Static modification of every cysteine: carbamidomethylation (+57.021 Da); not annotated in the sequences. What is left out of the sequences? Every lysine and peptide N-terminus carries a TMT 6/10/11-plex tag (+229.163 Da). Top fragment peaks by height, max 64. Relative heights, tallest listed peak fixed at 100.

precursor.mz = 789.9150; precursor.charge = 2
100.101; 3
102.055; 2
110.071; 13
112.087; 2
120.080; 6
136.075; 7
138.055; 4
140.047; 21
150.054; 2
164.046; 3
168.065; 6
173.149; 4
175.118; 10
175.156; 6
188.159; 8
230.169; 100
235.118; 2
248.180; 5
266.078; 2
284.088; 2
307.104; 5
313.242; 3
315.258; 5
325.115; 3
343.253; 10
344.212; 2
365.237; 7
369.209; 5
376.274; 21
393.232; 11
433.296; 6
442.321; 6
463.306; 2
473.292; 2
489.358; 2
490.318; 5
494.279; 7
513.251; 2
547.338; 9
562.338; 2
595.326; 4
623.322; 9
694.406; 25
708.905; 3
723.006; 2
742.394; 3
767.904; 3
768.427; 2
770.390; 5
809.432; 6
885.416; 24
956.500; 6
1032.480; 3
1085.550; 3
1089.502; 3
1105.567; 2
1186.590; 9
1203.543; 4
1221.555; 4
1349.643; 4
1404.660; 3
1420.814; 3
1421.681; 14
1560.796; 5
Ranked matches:
#1 YTEFDFGNK (confidence 0.99)
Modifications: only the fixed ones
Error: +1.5 ppm
Bond coverage: 8 of 8
Taxon: Nematostella vectensis
Order taken from the database: none
Peak annotations: 102.055 is E immonium; 120.080 is F immonium; 136.075 is Y immonium; 230.169 is cleaved tag; 365.237 is a1; 376.274 is y1; 393.232 is b1; 473.292 is y2-NH3; 490.318 is y2; 494.279 is b2; 547.338 is y3; 595.326 is a3; 623.322 is b3; 694.406 is y4; 742.394 is a4; 770.390 is b4; 809.432 is y5; 885.416 is b5; 956.500 is y6; 1032.480 is b6; 1085.550 is y7; 1089.502 is b7; 1186.590 is y8; 1203.543 is b8

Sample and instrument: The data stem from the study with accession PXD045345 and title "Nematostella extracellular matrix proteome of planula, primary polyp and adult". Source species: Nematostella vectensis. Sample conditions: material: decellularized mesoglea (extracellular matrix). Proteolytic enzyme: trypsin. Measured on Q Exactive.